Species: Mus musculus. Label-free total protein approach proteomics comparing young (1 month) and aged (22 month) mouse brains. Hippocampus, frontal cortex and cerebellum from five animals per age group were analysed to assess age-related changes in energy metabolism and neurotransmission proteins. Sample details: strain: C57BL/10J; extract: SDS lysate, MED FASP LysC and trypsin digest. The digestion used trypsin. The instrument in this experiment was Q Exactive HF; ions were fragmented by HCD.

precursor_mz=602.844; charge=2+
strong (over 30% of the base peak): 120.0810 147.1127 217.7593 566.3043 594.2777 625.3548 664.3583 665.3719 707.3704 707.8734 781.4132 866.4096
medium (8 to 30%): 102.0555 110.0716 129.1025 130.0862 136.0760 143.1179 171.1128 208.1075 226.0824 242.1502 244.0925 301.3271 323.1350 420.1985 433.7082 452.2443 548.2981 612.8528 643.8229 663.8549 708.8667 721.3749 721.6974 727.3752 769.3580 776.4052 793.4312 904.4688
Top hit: GLLQQVPNAHK
How sure: 0.99
Runners-up: none close
Modified residues: none | Elemental formula: C53H89N17O15 | Calculated mass: 1203.6724 Da | Explained intensity: 30% | Backbone bonds with an ion: 5 of 10 | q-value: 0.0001 | Protein: Kinesin-like protein KIF21A (Kif21a, Q9QXL2) | Order taken from the database: G1-L2, L3-Q4, P7-H10
Ion assignments: 147.1127 y1 +K, 566.3043 y5, 665.3719 y6 +V, 793.4312 y7 +Q, 171.1128 b2 +GL, 129.1025 y1-H2O, 130.0862 y1-NH3, 776.4052 y7-NH3, 904.4688 y8-NH3, 143.1179 a2, 420.1985 internal-PNAH, 110.0716 Imm-H